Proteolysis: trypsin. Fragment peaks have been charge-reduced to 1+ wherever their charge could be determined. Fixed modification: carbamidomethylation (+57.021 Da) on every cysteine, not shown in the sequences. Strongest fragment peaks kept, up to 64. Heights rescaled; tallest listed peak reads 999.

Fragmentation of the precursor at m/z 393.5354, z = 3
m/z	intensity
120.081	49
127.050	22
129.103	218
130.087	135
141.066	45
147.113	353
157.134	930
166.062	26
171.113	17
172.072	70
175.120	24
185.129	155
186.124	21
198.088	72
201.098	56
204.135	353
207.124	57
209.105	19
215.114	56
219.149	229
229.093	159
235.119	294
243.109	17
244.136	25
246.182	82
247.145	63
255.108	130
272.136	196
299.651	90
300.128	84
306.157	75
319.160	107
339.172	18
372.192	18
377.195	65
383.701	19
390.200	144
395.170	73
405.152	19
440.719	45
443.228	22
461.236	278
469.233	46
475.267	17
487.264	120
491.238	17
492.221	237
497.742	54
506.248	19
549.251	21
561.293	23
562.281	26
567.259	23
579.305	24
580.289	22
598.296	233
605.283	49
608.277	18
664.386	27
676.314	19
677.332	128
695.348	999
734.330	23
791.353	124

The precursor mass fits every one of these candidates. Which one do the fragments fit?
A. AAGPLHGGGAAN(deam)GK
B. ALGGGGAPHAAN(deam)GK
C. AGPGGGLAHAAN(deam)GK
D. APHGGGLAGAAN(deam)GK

ALGGGGAPHAAN(deam)GK, labeled B. b and y ions matched to peaks: 5 for A, 13 for B, 7 for C and 6 for D.

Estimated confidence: very high, 99%
Fragment annotation: 129.103 y1-H2O; 130.087 y1-NH3; 147.113 y1; 157.134 a2; 171.113 int. LG; 172.072 int. GGG; 185.129 b2; 186.124 y2-H2O; 204.135 y2; 207.124 int. PH-CO; 209.105 int. HA; 229.093 int. GGGG; 235.119 int. PH; 243.109 int. GGGA; 299.651 y6^2; 306.157 int. APH; 319.160 y3; 372.192 y4-H2O; 377.195 int. APHA; 383.701 y8^2; 390.200 y4; 395.170 int. HAAN(deam); 440.719 y10^2; 461.236 y5; 469.233 y11^2; 492.221 int. PHAAN(deam); 497.742 y12^2; 598.296 y6; 695.348 y7